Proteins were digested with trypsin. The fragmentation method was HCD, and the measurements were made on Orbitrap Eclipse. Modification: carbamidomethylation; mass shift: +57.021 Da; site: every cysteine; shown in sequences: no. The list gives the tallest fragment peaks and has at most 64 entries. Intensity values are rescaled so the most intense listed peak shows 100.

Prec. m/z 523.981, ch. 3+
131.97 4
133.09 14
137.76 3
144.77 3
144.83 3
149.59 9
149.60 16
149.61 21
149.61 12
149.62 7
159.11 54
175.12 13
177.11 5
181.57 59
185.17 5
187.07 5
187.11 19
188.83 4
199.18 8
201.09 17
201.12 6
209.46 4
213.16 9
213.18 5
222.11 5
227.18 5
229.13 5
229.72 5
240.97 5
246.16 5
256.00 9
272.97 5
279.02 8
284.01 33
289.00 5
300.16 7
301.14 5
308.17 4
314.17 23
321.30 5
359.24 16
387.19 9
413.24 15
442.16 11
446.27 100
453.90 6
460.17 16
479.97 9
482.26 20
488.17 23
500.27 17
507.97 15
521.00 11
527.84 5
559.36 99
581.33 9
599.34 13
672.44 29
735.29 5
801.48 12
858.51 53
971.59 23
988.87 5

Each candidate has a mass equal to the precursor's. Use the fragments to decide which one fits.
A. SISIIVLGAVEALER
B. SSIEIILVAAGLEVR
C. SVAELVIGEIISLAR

Choice C, SVAELVIGEIISLAR. Matching b and y ions: 2 for A, 1 for B and 13 for C.

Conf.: 99%
Fragment annotation:
159.11  a2
175.12  y1
185.17  internal-LV-28
187.07  internal-GE
187.11  b2
199.18  internal-II-28
201.09  internal-AE
201.12  internal-IS
213.16  internal-LV
227.18  internal-II
229.13  y2-17
246.16  y2
300.16  internal-VAE
314.17  internal-AEL
359.24  y3
387.19  b4
413.24  internal-VAEL
446.27  y4
482.26  b5-18
500.27  b5
559.36  y5
581.33  b6-18
599.34  b6
672.44  y6
801.48  y7
858.51  y8
971.59  y9